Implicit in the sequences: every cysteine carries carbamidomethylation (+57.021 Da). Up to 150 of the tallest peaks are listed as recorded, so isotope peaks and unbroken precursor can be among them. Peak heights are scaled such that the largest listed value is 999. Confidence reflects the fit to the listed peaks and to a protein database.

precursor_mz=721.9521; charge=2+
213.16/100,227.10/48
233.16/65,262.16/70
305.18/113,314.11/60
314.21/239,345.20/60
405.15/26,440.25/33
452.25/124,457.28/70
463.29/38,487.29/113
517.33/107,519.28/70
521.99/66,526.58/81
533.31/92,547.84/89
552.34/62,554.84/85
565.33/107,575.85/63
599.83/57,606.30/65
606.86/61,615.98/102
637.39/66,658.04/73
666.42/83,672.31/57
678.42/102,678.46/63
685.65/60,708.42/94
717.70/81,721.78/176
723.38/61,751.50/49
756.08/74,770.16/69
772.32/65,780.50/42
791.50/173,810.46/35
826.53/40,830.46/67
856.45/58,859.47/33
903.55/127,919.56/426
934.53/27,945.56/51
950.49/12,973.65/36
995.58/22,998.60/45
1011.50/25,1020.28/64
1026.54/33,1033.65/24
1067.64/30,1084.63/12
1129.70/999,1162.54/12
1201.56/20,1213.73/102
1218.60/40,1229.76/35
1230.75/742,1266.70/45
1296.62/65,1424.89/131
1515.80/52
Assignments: 305.18 y3 +ASK | 452.25 y4 +F | 565.33 y5 +L | 678.42 y6 +L | 791.50 y7 +L | 919.56 y8 +Q | 1129.70 y10 +PL | 1230.75 y11 +T | 213.16 b2 +LV | 314.21 b3 +T | 1213.73 y11-NH3 | 606.86 y11-H2O 2+ | 973.65 b9-H2O | 440.25 int(TPLQ)
Likeliest peptide: LVTPLQLLLFASK, probability 99%
Elemental formula: C70H119N15O17 | Mass error: -0.8 ppm | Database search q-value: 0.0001 | Taxon: Mus musculus | Measured neutral mass: 1441.890 Da | Cleavage: one end was not made by the enzyme

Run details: The sample was obtained from Mus musculus. The sample: treatment: proximity-dependent biotinylation of Lima1 interactors; extract: anti-biotin antibody enrichment of biotinylated peptides. Cleaved with trypsin. Spectrometer: timsTOF Pro. These are deconvoluted peaks, so an ion of higher charge, the precursor included, can appear at its 1+ m/z.